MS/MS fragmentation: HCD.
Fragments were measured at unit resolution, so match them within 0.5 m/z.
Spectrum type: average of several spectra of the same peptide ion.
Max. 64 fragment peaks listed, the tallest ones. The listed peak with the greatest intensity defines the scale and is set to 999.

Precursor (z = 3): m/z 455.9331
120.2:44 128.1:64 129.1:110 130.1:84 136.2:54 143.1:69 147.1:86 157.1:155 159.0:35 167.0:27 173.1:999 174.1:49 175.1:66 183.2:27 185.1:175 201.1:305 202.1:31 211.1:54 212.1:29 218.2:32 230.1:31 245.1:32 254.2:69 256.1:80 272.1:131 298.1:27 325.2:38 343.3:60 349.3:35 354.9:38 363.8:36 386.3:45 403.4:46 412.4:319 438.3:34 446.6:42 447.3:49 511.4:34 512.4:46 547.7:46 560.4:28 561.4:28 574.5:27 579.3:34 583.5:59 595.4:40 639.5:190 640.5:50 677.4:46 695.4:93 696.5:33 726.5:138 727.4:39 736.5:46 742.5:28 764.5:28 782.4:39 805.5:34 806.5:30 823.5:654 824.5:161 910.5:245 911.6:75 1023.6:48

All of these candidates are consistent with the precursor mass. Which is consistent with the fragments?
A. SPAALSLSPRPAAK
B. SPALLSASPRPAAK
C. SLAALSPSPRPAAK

Candidate C. Matched b and y ions stand at 13 for A, 13 for B and 17 for C.

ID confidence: 99%
Ions assigned:
m/z 129.1: y1-H2O
m/z 147.1: y1
m/z 173.1: a2
m/z 183.2: b2-H2O
m/z 201.1: b2
m/z 218.2: y2
m/z 254.2: b3-H2O
m/z 325.2: b4-H2O
m/z 343.3: b4
m/z 363.8: y7++
m/z 386.3: y4
m/z 412.4: y8++
m/z 438.3: b5-H2O
m/z 512.4: y10++
m/z 583.5: y12++
m/z 639.5: y6
m/z 726.5: y7
m/z 805.5: y8-H2O
m/z 823.5: y8
m/z 910.5: y9
m/z 911.6: y9 13C
m/z 1023.6: y10